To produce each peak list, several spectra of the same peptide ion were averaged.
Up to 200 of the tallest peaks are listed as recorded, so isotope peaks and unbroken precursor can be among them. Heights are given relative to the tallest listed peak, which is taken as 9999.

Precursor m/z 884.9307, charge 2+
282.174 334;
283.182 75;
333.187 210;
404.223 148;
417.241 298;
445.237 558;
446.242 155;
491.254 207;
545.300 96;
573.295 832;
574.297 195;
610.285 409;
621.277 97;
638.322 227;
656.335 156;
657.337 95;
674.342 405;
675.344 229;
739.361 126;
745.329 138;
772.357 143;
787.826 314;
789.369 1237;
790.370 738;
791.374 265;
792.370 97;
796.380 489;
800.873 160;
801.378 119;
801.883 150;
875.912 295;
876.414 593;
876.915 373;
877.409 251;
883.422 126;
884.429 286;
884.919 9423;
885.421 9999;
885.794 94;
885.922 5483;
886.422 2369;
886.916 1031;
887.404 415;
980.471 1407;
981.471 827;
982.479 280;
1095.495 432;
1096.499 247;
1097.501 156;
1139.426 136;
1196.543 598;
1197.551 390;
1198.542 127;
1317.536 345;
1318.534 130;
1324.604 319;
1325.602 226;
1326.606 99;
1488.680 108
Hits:
  PALYQTDPSGTFSAWK (0.99)
Calculated mass: 1767.8468 Da; Matched intensity: 92%; Backbone bonds with an ion: 12 of 15; Order not fixed by the main ion series: P1-A2, P8-S9, W15-K16
Peak identities: 333.19 is y2+, 404.22 is y3+, 491.25 is y4+, 638.32 is y5+, 739.36 is y6+, 796.38 is y7+, 980.47 is y9+, 1095.50 is y10+, 1196.54 is y11+, 1324.60 is y12+, 800.87 is y14++, 282.17 is b3+, 445.24 is b4+, 573.30 is b5+, 674.34 is b6+, 789.37 is b7+, 656.34 is b6-H2O+, 417.24 is a4+, 545.30 is a5+, 875.91 is precursor-H2O++, 876.41 is precursor-NH3++, 884.92 is precursor++, 283.18 is b3+ 13C, 446.24 is b4+ 13C, 574.30 is b5+ 13C, 657.34 is b6-H2O+ 13C, 675.34 is b6+ 13C, 790.37 is b7+ 13C, 791.37 is b7+ 13C2, 792.37 is b7+ 13C3, 801.38 is y14++ 13C, 801.88 is y14++ 13C2, 876.92 is precursor-NH3++ 13C, 877.41 is precursor-NH3++ 13C2, 885.42 is precursor++ 13C, 885.92 is precursor++ 13C2, 886.42 is precursor++ 13C3, 981.47 is y9+ 13C, 982.48 is y9+ 13C2, 1096.50 is y10+ 13C, 1097.50 is y10+ 13C2, 1197.55 is y11+ 13C, 1198.54 is y11+ 13C2, 1325.60 is y12+ 13C, 1326.61 is y12+ 13C2

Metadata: Species of origin: Zea mays. Fragmentation by CID.